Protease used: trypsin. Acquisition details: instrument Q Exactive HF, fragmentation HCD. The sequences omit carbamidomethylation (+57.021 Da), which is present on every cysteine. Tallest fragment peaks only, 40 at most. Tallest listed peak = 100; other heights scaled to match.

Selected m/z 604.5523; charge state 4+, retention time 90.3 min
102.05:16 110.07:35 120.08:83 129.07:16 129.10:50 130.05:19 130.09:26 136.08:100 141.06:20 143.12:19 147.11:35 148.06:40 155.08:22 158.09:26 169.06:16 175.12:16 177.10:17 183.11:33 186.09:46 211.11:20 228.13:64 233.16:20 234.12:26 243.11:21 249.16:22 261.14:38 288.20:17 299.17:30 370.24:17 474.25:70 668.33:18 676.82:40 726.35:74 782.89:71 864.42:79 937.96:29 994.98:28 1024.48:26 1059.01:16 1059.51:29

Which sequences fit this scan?
INAGANFYIVGRDPAGMGHPTEK (confidence 99%)

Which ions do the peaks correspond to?
102.05 = E immonium, 110.07 = H immonium, 120.08 = F immonium, 129.07 = internal-AG, 129.10 = y1-18, 130.09 = y1-17, 136.08 = Y immonium, 147.11 = y1, 158.09 = internal-NA-28, 186.09 = internal-NA, 211.11 = b2-17, 228.13 = b2, 243.11 = internal-NAG, 299.17 = b3, 474.25 = y4, 668.33 = y6, 676.82 = y13(2+), 726.35 = y14(2+), 782.89 = y15(2+), 864.42 = y16(2+), 937.96 = y17(2+), 994.98 = y18(2+), 1024.48 = y10, 1059.01 = y20(2+), 1059.51 = y20(2+) isotope

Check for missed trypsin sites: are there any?
1 missed, following R12.

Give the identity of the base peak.
The m/z 136.08 peak is Y immonium, meaning the immonium ion of tyrosine.

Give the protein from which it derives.
ATP sulfurylase 2 (APS2, Q43870, Arabidopsis thaliana), residues 353 to 375 (other genes whose proteins hold it: 4).